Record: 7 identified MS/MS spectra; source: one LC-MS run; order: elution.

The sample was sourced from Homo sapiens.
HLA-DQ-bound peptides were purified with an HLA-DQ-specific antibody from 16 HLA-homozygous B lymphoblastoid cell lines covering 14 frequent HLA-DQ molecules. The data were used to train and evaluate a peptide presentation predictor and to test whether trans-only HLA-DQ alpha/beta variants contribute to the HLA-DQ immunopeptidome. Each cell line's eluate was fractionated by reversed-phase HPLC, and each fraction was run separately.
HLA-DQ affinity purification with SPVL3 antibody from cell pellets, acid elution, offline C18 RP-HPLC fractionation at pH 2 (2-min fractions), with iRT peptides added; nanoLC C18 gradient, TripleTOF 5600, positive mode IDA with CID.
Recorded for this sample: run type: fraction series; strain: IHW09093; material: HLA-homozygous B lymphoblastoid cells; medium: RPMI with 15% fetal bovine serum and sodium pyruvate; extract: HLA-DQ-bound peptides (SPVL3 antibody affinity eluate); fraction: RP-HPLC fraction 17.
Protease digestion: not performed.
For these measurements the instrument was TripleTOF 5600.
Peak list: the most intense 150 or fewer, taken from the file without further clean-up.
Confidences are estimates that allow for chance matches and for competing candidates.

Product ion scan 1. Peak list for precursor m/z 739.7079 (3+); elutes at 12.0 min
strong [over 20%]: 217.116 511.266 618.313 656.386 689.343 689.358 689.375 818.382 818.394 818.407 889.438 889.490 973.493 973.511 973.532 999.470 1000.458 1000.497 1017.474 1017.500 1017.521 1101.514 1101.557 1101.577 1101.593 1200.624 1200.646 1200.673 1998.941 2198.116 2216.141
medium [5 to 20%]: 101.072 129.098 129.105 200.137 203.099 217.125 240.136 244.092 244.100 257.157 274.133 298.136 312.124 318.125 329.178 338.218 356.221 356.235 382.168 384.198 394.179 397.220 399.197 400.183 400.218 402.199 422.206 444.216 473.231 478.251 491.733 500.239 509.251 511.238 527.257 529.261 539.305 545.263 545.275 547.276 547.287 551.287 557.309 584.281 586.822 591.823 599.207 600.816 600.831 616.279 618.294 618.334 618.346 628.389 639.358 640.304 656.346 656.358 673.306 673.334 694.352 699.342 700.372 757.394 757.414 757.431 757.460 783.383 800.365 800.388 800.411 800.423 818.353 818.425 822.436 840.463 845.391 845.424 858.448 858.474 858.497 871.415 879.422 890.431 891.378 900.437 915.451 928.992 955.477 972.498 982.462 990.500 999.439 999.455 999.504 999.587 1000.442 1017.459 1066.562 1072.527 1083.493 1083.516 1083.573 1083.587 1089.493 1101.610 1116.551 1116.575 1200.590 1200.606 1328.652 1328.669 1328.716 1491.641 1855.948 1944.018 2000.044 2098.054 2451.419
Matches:
- KQVGSGVTTDQVQAEAKESGPT 99%
Peaks accounted for: 101.072 is Q immonium, 200.137 is AK internal, 217.116 is y2, 240.136 is b2-NH3, 244.092 is DQ internal, 257.157 is b2, 274.133 is y3, 329.178 is EAK internal, 338.218 is b3-H2O, 356.235 is b3, 400.183 is QAEA internal, 400.218 is AEAK internal, 402.199 is KESG internal, 444.216 is TDQV internal, 478.251 is b10-H2O 2+, 500.239 is y10-H2O 2+, 509.251 is y10 2+, 539.305 is b6-H2O, 551.287 is b11 2+, 557.309 is b6, 591.823 is b12-H2O 2+, 600.816 is b12 2+, 618.313 is y6, 628.389 is a7, 639.358 is b7-NH3, 656.346 is b13-NH3 2+, 656.386 is b7, 689.343 is y7, 700.372 is b14 2+, 757.414 is b8, 800.388 is y8-H2O, 800.411 is b16 2+, 818.394 is y8, 840.463 is b9-H2O, 858.474 is b9, 871.415 is y9-H2O, 889.438 is y9, 890.431 is y9 isotope, 928.992 is b18 2+, 955.477 is b10-H2O, 972.498 is b19 2+, 973.493 is b10, 999.470 is y10-H2O, 1000.458 is y10-NH3, 1017.474 is y10, 1083.516 is b11-H2O, 1101.557 is b11, 1116.551 is y11, 1200.624 is b12, 1328.669 is b13, 1944.018 is b19, 2098.054 is b21

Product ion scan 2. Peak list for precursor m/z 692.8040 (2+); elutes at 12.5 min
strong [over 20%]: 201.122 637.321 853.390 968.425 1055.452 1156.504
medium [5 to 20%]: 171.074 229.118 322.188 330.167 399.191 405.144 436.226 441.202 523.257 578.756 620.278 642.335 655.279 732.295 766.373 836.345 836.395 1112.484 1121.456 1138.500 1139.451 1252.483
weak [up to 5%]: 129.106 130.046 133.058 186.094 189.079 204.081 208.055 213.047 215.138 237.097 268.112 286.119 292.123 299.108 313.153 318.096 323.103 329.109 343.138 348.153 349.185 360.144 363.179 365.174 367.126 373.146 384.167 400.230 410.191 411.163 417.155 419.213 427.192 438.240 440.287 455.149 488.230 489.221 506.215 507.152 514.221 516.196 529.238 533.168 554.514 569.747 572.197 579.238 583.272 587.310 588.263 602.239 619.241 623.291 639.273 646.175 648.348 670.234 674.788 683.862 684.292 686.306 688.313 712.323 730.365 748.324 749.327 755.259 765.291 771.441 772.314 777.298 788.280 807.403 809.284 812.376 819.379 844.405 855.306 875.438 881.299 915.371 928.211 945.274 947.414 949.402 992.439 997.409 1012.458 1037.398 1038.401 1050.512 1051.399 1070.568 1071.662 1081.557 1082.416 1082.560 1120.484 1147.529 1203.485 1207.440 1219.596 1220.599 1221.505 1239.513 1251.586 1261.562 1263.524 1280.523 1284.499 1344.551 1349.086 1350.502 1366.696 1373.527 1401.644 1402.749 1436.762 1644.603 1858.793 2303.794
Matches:
- DITSDSENSNFR 99%
Peaks accounted for: 201.122 is a2, 215.138 is IT internal, 229.118 is b2, 322.188 is y2, 330.167 is b3, 399.191 is b4-H2O, 419.213 is y3-NH3, 427.192 is y7 2+, 436.226 is y3, 514.221 is b5-H2O, 523.257 is y4, 569.747 is y10-H2O 2+, 578.756 is y10 2+, 619.241 is b6, 620.278 is y5-NH3, 637.321 is y5, 684.292 is p-NH3 2+, 748.324 is b7, 749.327 is b7 isotope, 766.373 is y6, 836.345 is y7-NH3, 853.390 is y7, 949.402 is b9, 968.425 is y8, 1037.398 is y9-H2O, 1038.401 is y9-H2O isotope, 1055.452 is y9, 1138.500 is y10-H2O, 1139.451 is y10-NH3, 1156.504 is y10, 1251.586 is y11-H2O

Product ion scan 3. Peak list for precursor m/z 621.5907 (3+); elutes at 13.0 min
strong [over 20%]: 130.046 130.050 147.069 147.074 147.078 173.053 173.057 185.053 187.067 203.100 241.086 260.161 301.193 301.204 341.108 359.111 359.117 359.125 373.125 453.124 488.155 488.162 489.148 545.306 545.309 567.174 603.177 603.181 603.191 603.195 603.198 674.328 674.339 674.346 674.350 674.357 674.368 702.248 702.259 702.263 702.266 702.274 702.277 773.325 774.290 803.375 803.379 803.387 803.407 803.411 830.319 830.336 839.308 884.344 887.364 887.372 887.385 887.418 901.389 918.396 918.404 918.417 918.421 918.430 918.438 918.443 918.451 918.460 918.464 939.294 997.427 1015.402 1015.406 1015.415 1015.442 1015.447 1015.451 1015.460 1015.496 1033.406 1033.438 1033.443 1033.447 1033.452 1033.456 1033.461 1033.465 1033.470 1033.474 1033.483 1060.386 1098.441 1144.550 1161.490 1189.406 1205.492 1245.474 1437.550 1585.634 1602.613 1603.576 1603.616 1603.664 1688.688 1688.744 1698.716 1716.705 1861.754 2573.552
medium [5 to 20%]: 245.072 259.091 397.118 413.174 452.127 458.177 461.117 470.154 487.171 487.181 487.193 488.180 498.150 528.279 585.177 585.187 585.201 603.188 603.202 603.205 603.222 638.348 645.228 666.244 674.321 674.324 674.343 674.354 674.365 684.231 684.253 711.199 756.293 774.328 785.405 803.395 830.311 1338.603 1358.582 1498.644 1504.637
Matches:
- DGGEEDVQDDEERELQ 99%
Peaks accounted for: 130.050 is y1-NH3, 147.078 is y1, 173.057 is b2, 260.161 is y2, 341.108 is b4-H2O, 359.117 is b4, 470.154 is b5-H2O, 488.162 is b5, 489.148 is DDEE internal, 528.279 is y4-NH3, 545.306 is y4, 585.177 is b6-H2O, 603.191 is b6, 674.346 is y5, 684.253 is b7-H2O, 702.259 is b7, 803.387 is y6, 830.319 is b8, 901.389 is y7-NH3, 918.417 is y7, 1015.442 is y8-H2O, 1033.443 is y8, 1060.386 is b10, 1161.490 is y9, 1189.406 is b11, 1358.582 is y11-NH3, 1504.637 is y12, 1603.616 is b14, 1688.688 is a15, 1698.716 is b15-H2O, 1716.705 is b15

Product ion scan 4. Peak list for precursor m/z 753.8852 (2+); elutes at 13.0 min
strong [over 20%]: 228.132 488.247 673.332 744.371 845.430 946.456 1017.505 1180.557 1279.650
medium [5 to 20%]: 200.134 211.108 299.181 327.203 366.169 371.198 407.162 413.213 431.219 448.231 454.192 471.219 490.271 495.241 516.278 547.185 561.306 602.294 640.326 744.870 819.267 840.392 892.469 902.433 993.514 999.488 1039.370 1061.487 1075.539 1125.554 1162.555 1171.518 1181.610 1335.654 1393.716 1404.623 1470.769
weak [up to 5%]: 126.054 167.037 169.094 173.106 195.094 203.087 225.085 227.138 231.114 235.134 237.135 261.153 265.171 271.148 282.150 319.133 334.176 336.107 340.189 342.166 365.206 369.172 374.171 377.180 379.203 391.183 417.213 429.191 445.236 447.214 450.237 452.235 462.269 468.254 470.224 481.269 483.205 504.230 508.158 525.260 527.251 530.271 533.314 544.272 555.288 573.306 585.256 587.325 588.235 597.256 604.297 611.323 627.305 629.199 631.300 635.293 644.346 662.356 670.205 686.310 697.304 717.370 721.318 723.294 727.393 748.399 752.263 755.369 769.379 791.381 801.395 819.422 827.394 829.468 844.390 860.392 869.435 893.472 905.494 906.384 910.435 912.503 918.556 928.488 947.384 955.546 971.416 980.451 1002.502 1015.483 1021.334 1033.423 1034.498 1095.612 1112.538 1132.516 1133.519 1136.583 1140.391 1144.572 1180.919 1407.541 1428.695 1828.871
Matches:
- INVYATTAANPRES 99%
Peaks accounted for: 200.134 is a2, 211.108 is b2-NH3, 228.132 is b2, 327.203 is b3, 334.176 is VYA internal, 374.171 is y3-NH3, 377.180 is NVY internal, 391.183 is y3, 462.269 is a4, 470.224 is y4-H2O, 471.219 is y4-NH3, 488.247 is y4, 490.271 is b4, 533.314 is a5, 544.272 is b5-NH3, 561.306 is b5, 585.256 is y5-NH3, 602.294 is y5, 631.300 is y12-H2O 2+, 640.326 is y12 2+, 644.346 is b6-H2O, 662.356 is b6, 673.332 is y6, 744.371 is y7, 827.394 is y8-H2O, 845.430 is y8, 905.494 is b9, 928.488 is y9-H2O, 946.456 is y9, 999.488 is y10-H2O, 1002.502 is b10-NH3, 1017.505 is y10, 1162.555 is y11-H2O, 1180.557 is y11, 1279.650 is y12, 1393.716 is y13

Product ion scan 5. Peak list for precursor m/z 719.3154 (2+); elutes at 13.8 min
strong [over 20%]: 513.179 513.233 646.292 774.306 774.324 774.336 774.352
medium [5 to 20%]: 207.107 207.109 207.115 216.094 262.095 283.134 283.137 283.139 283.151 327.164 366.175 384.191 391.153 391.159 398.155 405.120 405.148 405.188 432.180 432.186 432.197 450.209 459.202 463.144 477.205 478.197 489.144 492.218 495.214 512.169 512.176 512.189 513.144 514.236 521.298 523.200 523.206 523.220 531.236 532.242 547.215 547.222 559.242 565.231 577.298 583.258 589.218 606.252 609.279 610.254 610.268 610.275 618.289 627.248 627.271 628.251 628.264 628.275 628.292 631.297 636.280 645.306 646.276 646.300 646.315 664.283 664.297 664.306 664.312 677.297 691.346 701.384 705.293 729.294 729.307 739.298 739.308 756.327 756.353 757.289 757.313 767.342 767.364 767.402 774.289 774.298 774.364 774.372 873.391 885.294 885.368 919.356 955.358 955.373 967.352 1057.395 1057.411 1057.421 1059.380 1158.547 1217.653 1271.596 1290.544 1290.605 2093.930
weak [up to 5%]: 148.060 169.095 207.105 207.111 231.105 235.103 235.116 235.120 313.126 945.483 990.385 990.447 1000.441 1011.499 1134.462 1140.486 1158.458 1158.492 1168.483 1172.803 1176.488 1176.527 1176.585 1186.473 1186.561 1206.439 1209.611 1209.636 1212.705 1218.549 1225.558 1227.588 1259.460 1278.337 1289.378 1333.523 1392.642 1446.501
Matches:
- SFGADSVPANTENE 99%
Peaks accounted for: 148.060 is y1, 207.115 is a2, 235.103 is b2, 262.095 is y2, 283.139 is PAN internal, 384.191 is PANT internal, 391.159 is y3, 478.197 is b5, 513.233 is PANTE internal, 514.236 is PANTE internal isotope, 547.215 is b6-H2O, 565.231 is b6, 589.218 is y5-NH3, 606.252 is y5, 627.271 is PANTEN internal, 646.276 is b7-H2O, 664.297 is b7, 677.297 is y6, 756.327 is y7-H2O, 757.289 is y7-NH3, 774.324 is y7, 873.391 is y8, 1057.421 is y10-H2O, 1158.547 is b12-H2O, 1176.527 is b12, 1186.473 is y12-NH3, 1290.544 is b13, 1333.523 is y13-NH3

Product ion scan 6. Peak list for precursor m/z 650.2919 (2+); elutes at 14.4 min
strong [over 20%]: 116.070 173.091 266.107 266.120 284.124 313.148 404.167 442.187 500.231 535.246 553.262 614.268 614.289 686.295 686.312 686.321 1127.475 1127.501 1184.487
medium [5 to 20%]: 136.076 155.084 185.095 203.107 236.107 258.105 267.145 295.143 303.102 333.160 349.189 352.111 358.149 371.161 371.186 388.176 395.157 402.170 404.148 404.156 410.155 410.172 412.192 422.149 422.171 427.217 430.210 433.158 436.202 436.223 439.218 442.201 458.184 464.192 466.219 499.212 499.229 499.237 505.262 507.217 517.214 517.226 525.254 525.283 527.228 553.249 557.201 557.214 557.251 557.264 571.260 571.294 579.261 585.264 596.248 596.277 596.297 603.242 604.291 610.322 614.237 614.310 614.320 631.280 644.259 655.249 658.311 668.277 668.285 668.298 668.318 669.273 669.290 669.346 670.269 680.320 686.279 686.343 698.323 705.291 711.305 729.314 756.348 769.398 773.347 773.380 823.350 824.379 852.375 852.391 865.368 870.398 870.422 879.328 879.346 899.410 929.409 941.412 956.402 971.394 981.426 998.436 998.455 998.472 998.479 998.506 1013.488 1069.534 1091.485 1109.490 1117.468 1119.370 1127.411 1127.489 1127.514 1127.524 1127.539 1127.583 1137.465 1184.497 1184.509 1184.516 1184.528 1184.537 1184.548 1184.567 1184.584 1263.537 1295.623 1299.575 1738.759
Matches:
- EGPSSLDPSQEGP 99%
Peaks accounted for: 116.070 is y1, 155.084 is y2-H2O, 173.091 is y2, 266.120 is b3-H2O, 284.124 is b3, 295.143 is PSQ-H2O internal, 313.148 is PSQ internal, 371.161 is b4, 412.192 is y4-H2O, 430.210 is y4, 442.187 is PSQE internal, 458.184 is b5, 499.212 is y5-H2O, 500.231 is PSSLD internal, 517.226 is y5, 553.262 is b6-H2O, 571.260 is b6, 596.277 is y6-H2O, 614.268 is y6, 658.311 is a7, 668.285 is b7-H2O, 686.295 is b7, 711.305 is y7-H2O, 729.314 is y7, 824.379 is y8-H2O, 852.375 is b9-H2O, 870.398 is b9, 929.409 is y9, 981.426 is b10-NH3, 998.436 is b10, 1109.490 is b11-H2O, 1127.489 is b11, 1184.509 is b12, 1299.575 is p

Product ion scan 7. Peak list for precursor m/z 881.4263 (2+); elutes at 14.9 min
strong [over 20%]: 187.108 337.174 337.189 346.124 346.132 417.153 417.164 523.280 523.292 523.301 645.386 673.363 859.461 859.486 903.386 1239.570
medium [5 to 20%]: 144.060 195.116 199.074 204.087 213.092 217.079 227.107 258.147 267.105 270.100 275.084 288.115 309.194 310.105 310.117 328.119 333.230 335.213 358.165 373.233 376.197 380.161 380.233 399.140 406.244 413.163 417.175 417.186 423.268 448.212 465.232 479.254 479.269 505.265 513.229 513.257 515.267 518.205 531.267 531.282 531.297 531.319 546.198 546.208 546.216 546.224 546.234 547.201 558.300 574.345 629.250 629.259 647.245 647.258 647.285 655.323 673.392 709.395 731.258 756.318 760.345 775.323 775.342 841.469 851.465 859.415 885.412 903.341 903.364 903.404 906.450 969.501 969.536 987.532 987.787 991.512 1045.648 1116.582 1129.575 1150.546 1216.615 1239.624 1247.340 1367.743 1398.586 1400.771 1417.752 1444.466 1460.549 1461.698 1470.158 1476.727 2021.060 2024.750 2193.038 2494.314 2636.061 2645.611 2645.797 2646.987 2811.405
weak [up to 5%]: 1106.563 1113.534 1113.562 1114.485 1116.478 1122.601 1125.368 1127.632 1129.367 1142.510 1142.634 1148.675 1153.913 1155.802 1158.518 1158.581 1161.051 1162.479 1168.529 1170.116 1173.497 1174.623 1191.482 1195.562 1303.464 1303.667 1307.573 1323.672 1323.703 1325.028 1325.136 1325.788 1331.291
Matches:
- [+42.0106]-SSEAETQQPPAAPPAAPA 90%
Peaks accounted for: 187.108 is y2, 199.074 is b2-H2O, 217.079 is b2, 258.147 is y3, 328.119 is b3-H2O, 337.189 is PPAA internal, 346.124 is b3, 399.140 is b4-H2O, 417.164 is b4, 518.205 is a5, 523.292 is y6, 531.297 is PPAAPP internal, 546.208 is b5, 629.250 is b6-H2O, 647.258 is b6, 775.323 is b7, 859.461 is y10, 903.364 is b8, 987.532 is y11, 1150.546 is b11-H2O, 1168.529 is b11, 1216.615 is y13, 1239.570 is b12